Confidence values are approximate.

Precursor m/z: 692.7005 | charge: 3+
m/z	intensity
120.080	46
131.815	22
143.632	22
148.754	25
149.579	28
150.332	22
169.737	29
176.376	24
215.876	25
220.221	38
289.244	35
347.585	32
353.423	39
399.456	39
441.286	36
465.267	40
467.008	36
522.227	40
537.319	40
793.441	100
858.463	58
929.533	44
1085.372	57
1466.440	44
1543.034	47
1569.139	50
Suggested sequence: VDFENATEIKPEVVVSATK
Match confidence: weak
Peaks accounted for: 929.53 = y(9), 465.27 = y(9)++, 793.44 = y(15)++, 120.08 = F immonium

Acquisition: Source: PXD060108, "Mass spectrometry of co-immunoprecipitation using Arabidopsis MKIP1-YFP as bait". The material is from Arabidopsis thaliana. The sample: strain: Col-0; extract: anti-YFP co-immunoprecipitate. The peptides come from proteins digested with trypsin. The experiment used Q Exactive as its mass spectrometer. Peaks come from MaxQuant's processed lists, in which most multiply charged fragments are given as 1+.